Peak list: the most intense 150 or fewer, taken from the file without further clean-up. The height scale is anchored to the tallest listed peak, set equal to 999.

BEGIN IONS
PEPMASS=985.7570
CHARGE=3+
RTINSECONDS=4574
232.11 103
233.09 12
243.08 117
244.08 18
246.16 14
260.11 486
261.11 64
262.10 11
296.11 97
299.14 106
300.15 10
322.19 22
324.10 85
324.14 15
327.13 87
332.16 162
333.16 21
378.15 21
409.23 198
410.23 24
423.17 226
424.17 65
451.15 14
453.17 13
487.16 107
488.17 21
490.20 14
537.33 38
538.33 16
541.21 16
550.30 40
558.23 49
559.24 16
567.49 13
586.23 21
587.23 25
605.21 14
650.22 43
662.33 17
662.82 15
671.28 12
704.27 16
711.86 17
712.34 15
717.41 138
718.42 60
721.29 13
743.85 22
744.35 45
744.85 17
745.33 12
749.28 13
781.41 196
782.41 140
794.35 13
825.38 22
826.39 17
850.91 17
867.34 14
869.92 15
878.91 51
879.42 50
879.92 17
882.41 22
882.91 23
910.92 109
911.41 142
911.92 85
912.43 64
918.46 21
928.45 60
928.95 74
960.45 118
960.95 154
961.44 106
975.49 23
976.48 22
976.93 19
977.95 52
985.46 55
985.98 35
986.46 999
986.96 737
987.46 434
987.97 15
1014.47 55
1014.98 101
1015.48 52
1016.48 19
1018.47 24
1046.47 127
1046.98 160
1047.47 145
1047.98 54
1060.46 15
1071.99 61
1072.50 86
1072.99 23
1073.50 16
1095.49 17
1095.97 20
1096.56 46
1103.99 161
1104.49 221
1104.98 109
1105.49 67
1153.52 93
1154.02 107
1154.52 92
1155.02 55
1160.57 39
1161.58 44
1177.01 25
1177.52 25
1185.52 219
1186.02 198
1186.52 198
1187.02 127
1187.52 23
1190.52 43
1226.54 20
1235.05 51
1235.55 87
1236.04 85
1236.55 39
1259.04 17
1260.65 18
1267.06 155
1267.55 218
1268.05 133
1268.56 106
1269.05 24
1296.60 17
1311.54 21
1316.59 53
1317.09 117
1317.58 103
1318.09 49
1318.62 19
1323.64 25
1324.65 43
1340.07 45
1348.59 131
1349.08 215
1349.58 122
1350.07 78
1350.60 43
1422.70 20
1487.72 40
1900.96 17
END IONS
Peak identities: 232.11 a2; 260.11 b2; 261.11 b2 iso1; 296.11 internal C(cam)Y-CO; 299.14 internal YY-CO; 300.15 internal YY-CO iso1; 324.10 internal C(cam)Y; 327.13 internal YY; 409.23 y3; 410.23 y3 iso1; 423.17 b3; 424.17 b3 iso1; 451.15 internal YDGD; 487.16 internal C(cam)YY; 488.17 internal C(cam)YY iso1; 490.20 internal YYY; 537.33 y4; 538.33 y4 iso1; 558.23 a4; 559.24 a4 iso1; 586.23 b4; 650.22 internal C(cam)YYY; 662.33 y11^2+; 662.82 y11^2+ iso1; 711.86 y12-CH4SO^2+; 717.41 y6-CH4SO; 718.42 y6-CH4SO iso1; 743.85 y12^2+; 781.41 y6; 825.38 y13^2+; 878.91 y15-CH4SO^2+; 879.42 y15-CH4SO^2+ iso1; 879.92 y15-CH4SO^2+ iso2; 882.41 y14^2+; 882.91 y14^2+ iso1; 910.92 y15^2+; 918.46 y7; 928.45 y16-CH4SO^2+; 928.95 y16-CH4SO^2+ iso1; 960.45 y16^2+; 960.95 y16^2+ iso1; 975.49 y8; 1014.47 y18-CH4SO^2+; 1014.98 y18-CH4SO^2+ iso1; 1015.48 y18-CH4SO^2+ iso2; 1046.47 y18^2+; 1071.99 y19-CH4SO^2+; 1072.50 y19-CH4SO^2+ iso1; 1072.99 y19-CH4SO^2+ iso2; 1095.49 y19-NH3^2+; 1103.99 y19^2+; 1104.49 y19^2+ iso1; 1153.52 y20-CH4SO^2+; 1154.02 y20-CH4SO^2+ iso1; 1154.52 y20-CH4SO^2+ iso2; 1155.02 y20-CH4SO^2+ iso3; 1160.57 y10; 1161.58 y10 iso1; 1177.01 y20-NH3^2+; 1177.52 y20-NH3^2+ iso1; 1185.52 y20^2+; 1186.02 y20^2+ iso1; 1186.52 y20^2+ iso2; 1187.02 y20^2+ iso3; 1235.05 y21-CH4SO^2+; 1235.55 y21-CH4SO^2+ iso1; 1236.04 y21-CH4SO^2+ iso2; 1236.55 y21-CH4SO^2+ iso3; 1267.06 y21^2+; 1267.55 y21^2+ iso1; 1268.05 y21^2+ iso2; 1268.56 y21^2+ iso3; 1316.59 y22-CH4SO^2+; 1317.09 y22-CH4SO^2+ iso1; 1323.64 y11; 1340.07 y22-NH3^2+; 1348.59 y22^2+; 1349.08 y22^2+ iso1; 1349.58 y22^2+ iso2; 1350.07 y22^2+ iso3; 1422.70 y12-CH4SO
Leading candidate: VC(cam)YYYDGDVGNYYYGQGHPM(ox)KPHR (secure, 99%)
Formula: C133H179N35O39S2 | Precursor error: -1.7 ppm | Bond coverage: 17 of 23 | Source protein: Histone deacetylase 1 (HDAC1, Q13547) | Observed mass: 2954.249 Da

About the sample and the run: Species: Homo sapiens. Protein digestion was performed with trypsin. The fragments were produced by HCD.